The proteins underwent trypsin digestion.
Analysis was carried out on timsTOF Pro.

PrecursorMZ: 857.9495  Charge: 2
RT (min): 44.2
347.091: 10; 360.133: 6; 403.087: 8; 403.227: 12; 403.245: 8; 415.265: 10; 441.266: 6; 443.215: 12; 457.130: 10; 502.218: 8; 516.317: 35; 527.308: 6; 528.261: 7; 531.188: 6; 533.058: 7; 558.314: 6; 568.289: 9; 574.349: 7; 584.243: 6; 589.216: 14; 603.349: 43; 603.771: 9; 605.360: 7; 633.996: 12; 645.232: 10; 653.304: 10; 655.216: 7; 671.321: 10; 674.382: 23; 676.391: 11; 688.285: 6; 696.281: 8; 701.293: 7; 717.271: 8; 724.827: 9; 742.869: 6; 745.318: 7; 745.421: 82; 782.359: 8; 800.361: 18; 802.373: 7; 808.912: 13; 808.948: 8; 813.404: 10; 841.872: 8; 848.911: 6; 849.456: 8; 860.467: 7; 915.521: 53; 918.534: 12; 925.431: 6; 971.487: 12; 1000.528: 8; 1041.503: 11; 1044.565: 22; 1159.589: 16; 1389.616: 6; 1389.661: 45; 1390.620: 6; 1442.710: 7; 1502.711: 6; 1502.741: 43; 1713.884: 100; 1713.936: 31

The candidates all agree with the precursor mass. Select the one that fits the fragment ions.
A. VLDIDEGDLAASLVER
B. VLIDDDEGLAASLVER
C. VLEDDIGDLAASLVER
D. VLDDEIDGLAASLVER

B, i.e. VLIDDDEGLAASLVER. Matched b and y ions stand at 9 for A, 14 for B, 7 for C and 10 for D.

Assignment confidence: 99%
Assigned peaks: [(403.227, "y3"), (441.266, "b4"), (516.317, "y4"), (603.349, "y5"), (653.304, "b6-18"), (671.321, "b6"), (674.382, "y6"), (742.869, "y14-18^2"), (745.421, "y7"), (782.359, "b7-18"), (800.361, "b7"), (915.521, "y9"), (1041.503, "b10"), (1044.565, "y10"), (1159.589, "y11"), (1389.661, "y13"), (1502.741, "y14")]